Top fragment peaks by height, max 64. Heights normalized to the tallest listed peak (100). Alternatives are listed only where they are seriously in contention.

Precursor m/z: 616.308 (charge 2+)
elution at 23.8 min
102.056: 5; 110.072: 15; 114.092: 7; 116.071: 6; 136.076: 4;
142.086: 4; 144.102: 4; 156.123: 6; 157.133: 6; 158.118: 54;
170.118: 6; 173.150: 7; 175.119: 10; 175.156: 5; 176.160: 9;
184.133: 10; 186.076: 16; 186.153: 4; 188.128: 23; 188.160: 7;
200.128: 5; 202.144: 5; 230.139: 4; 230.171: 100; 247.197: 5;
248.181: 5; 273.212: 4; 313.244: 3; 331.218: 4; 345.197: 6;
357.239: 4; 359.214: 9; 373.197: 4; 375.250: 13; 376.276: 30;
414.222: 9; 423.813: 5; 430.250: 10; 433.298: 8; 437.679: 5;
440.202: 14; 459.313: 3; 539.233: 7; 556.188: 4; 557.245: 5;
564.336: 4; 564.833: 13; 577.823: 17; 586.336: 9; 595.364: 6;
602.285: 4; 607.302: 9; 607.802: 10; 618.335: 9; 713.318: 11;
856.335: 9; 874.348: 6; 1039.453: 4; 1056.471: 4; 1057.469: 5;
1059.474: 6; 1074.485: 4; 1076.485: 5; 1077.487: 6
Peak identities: 376.276: y(1) +K[+229.1629], 433.298: y(2) +G, 564.336: y(3) +M, 359.214: b(1) +[+229.1629]-E, 430.250: b(2) +A, 856.335: b(6), 713.318: y(4)-H2O, 331.218: a(1), 607.302: precursor-H2O^2, 102.056: imm(E), 230.171: intact tag, 607.802: precursor-H2O^2 M+1
Leading candidate: [+229.1629]-EAAEMGK[+229.1629], carrying a calcium ion in place of two protons (+37.947 Da) at an undetermined site
Confidence in the match: good
Also possible: n/a
Neutral mass: 1230.601 Da

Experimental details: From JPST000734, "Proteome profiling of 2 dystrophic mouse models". The sample material stems from Mus musculus. Sample conditions: strain: C57BL/6 background; material: tibialis anterior muscle; health: mixed: healthy and Duchenne muscular dystrophy models; multiplexed genotypes: wild type, mdx, mdx52 (3 mice each); fraction: IEF fraction 47. Protein digestion was performed with trypsin. Tandem mass spectra were obtained on Q Exactive by means of HCD fragmentation.